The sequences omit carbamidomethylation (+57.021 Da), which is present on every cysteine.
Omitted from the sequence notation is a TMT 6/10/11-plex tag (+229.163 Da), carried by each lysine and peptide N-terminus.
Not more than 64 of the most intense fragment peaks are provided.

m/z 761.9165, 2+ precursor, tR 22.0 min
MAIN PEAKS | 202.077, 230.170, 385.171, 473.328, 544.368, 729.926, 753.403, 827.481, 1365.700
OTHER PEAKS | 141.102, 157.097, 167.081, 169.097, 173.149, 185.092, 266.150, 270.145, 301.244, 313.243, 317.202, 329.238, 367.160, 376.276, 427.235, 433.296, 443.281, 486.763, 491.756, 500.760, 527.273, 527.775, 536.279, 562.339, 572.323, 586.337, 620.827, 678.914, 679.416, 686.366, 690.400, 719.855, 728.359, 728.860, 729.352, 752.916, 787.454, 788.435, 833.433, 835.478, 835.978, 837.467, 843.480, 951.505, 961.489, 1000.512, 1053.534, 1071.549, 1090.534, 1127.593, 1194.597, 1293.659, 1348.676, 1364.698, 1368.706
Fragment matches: cleaved tag = 230.170 | p-NH3++ = 753.403 | y2 = 433.296 | y8 = 1194.597 | y1 = 376.276 | a1 = 301.244 | b1 = 329.238 | b4 = 686.366 | b7 = 1090.534 | y3 = 562.339 | b3 = 572.323 | b6 = 961.489 | y5 = 837.467 | y6 = 951.505 | b2 = 443.281 | b5 = 833.433 | y4 = 690.400 | p-H2O++ = 752.916
Plausible peptides:
  VNENFQEGK [very high]
Mods: only the fixed ones; Elemental formula: C61[13C]8H109N15[15N]2O21; Calculated monoisotopic mass: 1521.8193 Da; Precursor neutral mass: 1521.818 Da; Stretches of unproven order: none

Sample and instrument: organism=Chryseobacterium sp. P567. Sample conditions: strain: WX1; material: cells; time: 24 h; medium: doxycycline degradation medium. Enzyme used for proteolysis: trypsin. Fragment spectra were generated by HCD and measured on Orbitrap Exploris 480.